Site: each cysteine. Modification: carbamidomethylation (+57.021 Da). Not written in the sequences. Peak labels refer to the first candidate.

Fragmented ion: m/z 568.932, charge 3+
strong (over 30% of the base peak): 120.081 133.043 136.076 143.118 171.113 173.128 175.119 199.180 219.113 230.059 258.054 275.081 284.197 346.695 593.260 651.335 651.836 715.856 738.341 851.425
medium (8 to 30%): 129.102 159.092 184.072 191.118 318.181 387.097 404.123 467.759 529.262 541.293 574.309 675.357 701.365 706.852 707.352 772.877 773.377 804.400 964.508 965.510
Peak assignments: y1 +R (175.12); y5^2 (346.70); y7^2 +LE (467.76); y8^2 +F (541.29); y10^2 +YG (651.34); y11^2 +E (715.86); y12^2 +N (772.88); b2 +CN (275.08); b3 +E (404.12); y4-NH3 (574.31); y5-NH3 (675.36); y6-NH3 (804.40); y11-H2O^2 (706.85); b2-NH3 (258.05); b3-NH3 (387.10); a1 (133.04); GFL internal (318.18); imm F (120.08); imm Y (136.08); y10^2 M+1 (651.84); y11-H2O^2 M+1 (707.35); y12^2 M+1 (773.38)
Peptide call: CNEYGFLETPYRR (very high, 99%)
PTMs: only the fixed ones
Chemical formula: C75H109N21O23S
Theoretical neutral mass: 1703.7726 Da
Matched intensity: 57%
Cleavages seen: 7 of 12
Source protein: DNA-directed RNA polymerase subunit beta (rpoB, B6ENR3)
Neutral mass: 1703.774 Da
Order not shown by the fragments: Y4-G5, L7-E8, T9-R12
Likely also present: AVILGENSFGK (2+, m/z 567.81): b2 (171.11); b3 (284.20); y7 (738.34); y8 (851.43); y9 (964.51)

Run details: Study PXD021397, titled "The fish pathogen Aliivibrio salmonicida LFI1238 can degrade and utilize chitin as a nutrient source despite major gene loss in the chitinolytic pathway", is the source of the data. Taxon: Aliivibrio salmonicida LFI1238. Proteins were proteolysed with trypsin. The spectra come from Q Exactive, and fragmentation was by HCD.